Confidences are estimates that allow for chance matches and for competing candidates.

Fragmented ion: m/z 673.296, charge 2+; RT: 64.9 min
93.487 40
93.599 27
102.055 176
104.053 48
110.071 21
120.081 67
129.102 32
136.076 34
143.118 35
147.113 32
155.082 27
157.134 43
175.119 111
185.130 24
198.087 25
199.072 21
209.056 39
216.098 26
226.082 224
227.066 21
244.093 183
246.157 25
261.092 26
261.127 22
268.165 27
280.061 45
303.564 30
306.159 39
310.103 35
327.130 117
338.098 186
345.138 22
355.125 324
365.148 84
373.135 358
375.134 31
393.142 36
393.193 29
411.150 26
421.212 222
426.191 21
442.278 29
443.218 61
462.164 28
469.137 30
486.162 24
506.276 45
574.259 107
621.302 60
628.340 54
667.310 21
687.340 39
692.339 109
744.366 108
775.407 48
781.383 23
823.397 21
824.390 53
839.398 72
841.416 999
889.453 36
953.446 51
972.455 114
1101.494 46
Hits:
1. AC(+47.98)GLNFADLM(+15.99)AR (confidence 0.40)
2. anything else (confidence 0.60)
Observed mass: 1344.577 Da
Interpreted peaks:
93.487 40 ?
93.599 27 ?
102.055 176 ?
104.053 48 imm. M
110.071 21 ?
120.081 67 imm. F
129.102 32 ?
136.076 34 ?
143.118 35 ?
147.113 32 ?
155.082 27 ?
157.134 43 ?
175.119 111 y1
185.130 24 ?
198.087 25 ?
199.072 21 ?
209.056 39 ?
216.098 26 ?
226.082 224 ?
227.066 21 ?
244.093 183 ?
246.157 25 y2
261.092 26 ?
261.127 22 ?
268.165 27 ?
280.061 45 b3
303.564 30 ?
306.159 39 ?
310.103 35 ?
327.130 117 ?
338.098 186 ?
345.138 22 ?
355.125 324 ?
365.148 84 a4
373.135 358 ?
375.134 31 b4-H2O
393.142 36 b4
393.193 29 y3
411.150 26 ?
421.212 222 ?
426.191 21 ?
442.278 29 y4-CH4SO
443.218 61 ?
462.164 28 ?
469.137 30 ?
486.162 24 ?
506.276 45 y4
574.259 107 ?
621.302 60 y5
628.340 54 y6-CH4SO
667.310 21 ?
687.340 39 ?
692.339 109 y6
744.366 108 ?
775.407 48 y7-CH4SO
781.383 23 ?
823.397 21 ?
824.390 53 ?
839.398 72 y7
841.416 999 ?
889.453 36 y8-CH4SO
953.446 51 y8
972.455 114 ?
1101.494 46 ?

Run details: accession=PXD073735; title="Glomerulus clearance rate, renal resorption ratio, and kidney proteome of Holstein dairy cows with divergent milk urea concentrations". organism=Bos taurus. For digestion, trypsin was used. Measurements were performed with Q Exactive HF as the instrument.